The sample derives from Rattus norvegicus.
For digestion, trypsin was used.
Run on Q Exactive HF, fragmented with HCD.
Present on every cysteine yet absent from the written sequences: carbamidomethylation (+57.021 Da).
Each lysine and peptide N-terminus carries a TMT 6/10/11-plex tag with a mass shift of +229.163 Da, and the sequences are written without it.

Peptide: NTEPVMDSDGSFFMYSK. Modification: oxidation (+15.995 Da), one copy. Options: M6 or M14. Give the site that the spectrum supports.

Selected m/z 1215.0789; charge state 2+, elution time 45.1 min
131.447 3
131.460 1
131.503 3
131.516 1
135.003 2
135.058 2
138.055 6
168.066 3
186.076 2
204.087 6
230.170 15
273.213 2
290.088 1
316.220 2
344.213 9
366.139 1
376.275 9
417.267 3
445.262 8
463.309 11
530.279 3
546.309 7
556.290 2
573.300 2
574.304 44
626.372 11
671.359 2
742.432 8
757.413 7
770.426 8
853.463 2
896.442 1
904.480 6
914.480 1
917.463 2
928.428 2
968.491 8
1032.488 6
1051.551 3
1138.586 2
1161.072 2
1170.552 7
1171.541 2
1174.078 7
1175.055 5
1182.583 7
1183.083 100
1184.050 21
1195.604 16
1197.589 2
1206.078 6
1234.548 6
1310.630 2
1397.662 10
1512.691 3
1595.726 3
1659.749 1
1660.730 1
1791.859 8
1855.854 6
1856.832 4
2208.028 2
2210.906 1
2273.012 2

Position of the modification: M6. Written out: NTEPVM(+15.99)DSDGSFFMYSK. M6 accounts for y4 at 757.413, y8 at 1195.604 and y10 at 1397.662, which M14 cannot do.

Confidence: secure
Marked peaks: {"y1": 376.275, "y2": 463.309, "y3": 626.372, "y4": 757.413, "y5": 904.480, "y6": 1051.551, "y7": 1138.586, "y8": 1195.604, "y9": 1310.630, "y10": 1397.662, "y11": 1512.691, "y14": 1855.854, "y14^2": 928.428, "b1": 344.213, "b2": 445.262, "b3": 574.304, "b4": 671.359, "b5": 770.426, "b6": 917.463, "b7": 1032.488, "b9": 1234.548, "y12-CH4SO": 1595.726, "y14-CH4SO": 1791.859, "b3-H2O": 556.290, "b6-CH4SO": 853.463, "b7-CH4SO": 968.491, "b9-CH4SO": 1170.552, "a1": 316.220, "a2": 417.267, "a3": 546.309, "a5": 742.432, "precursor-CH4SO^2": 1183.083, "precursor-H2O^2": 1206.078, "whole tag": 230.170}